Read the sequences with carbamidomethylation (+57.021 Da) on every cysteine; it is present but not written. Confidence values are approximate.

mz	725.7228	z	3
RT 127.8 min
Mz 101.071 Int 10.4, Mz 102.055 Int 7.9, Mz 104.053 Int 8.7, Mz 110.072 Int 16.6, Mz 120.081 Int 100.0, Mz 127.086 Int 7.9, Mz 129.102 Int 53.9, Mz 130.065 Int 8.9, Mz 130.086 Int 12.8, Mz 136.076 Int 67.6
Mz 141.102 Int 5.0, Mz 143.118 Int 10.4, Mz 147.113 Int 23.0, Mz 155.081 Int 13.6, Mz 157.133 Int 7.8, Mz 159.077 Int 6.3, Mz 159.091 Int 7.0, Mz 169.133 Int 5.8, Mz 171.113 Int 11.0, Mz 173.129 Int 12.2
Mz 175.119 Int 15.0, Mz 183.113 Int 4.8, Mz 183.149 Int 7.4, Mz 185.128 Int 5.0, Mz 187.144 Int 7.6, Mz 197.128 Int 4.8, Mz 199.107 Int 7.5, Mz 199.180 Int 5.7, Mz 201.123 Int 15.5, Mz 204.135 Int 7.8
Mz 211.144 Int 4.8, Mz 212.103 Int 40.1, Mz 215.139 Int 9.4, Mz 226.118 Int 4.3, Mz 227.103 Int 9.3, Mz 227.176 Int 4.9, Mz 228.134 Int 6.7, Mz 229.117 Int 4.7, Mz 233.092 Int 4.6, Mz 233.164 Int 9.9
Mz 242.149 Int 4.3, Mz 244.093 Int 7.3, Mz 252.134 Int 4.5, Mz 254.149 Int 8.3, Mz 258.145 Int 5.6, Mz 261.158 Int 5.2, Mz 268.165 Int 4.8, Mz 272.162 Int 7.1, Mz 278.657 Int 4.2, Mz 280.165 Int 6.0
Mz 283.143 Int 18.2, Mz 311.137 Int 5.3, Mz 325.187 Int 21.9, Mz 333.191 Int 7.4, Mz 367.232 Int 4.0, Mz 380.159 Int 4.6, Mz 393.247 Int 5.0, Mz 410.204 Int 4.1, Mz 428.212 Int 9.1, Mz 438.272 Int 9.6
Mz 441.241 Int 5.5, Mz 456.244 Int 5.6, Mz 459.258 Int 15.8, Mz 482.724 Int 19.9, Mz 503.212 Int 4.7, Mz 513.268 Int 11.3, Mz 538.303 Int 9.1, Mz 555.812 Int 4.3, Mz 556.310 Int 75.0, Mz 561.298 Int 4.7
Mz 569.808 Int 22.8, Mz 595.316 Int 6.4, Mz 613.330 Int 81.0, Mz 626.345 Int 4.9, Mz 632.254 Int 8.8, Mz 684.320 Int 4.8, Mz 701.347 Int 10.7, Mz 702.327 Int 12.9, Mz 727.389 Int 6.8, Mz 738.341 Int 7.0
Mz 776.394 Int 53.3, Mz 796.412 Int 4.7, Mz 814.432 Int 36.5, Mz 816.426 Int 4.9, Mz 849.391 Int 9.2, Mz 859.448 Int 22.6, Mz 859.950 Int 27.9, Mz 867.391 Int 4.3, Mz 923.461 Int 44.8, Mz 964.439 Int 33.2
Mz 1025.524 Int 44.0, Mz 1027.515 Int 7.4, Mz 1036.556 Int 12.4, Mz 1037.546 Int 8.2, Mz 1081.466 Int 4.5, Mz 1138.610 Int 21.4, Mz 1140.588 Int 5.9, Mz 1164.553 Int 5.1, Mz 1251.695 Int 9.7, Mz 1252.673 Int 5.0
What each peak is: 102.055 (immonium E), 120.081 (immonium F), 127.086 (internal GP-CO), 129.102 (y1-H2O), 130.086 (y1-NH3), 136.076 (immonium Y), 147.113 (y1), 155.081 (internal GP), 159.077 (internal GT), 173.129 (internal SL-CO), 183.113 (internal SL-H2O), 183.149 (internal LP-CO), 199.107 (b2-NH3), 199.180 (internal LL-CO), 201.123 (internal SL), 204.135 (y2), 211.144 (internal LP), 212.103 (internal PN), 227.176 (internal LL), 228.134 (internal NL), 229.117 (internal DL), 233.164 (internal LF-CO), 244.093 (internal GAD), 252.134 (internal GPP), 258.145 (b5++), 261.158 (internal LF), 278.657 (y6++), 283.143 (internal FY-CO), 311.137 (internal FY), 325.187 (internal LPN), 410.204 (internal PPGTG), 438.272 (internal LPNL), 456.244 (b9++), 459.258 (y5), 513.268 (b10++), 538.303 (y6-H2O), 556.310 (y6), 561.298 (b11-NH3++), 569.808 (b11++), 595.316 (y7-H2O), 613.330 (y7), 626.345 (b12++), 684.320 (b7-NH3), 701.347 (b7), 776.394 (y8), 796.412 (b8-H2O), 814.432 (b8), 923.461 (y9), 1025.524 (b10), 1036.556 (y10), 1138.610 (b11), 1251.695 (b12)
Putative peptide: KSLEGADLPNLLFYGPPGTGK with an M+1 precursor (90%)
Modified residues: none; Source protein: Replication factor C subunit 4 (RFC4, P35249); Observed mass: 2174.147 Da (M+1 peak); Order not fixed by the main ion series: K1-G5, A6-D7, P17-T19

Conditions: Biological source: Homo sapiens. Recorded for this sample: strain: primary erythroid progenitor (CFU-E) cells; material: whole cell lysate; clinical group: healthy donor; treatment: unstimulated, growth factor deprived; method: label-free LC-MS/MS, Q Exactive. Digestion: trypsin. Peptide fragmentation: HCD.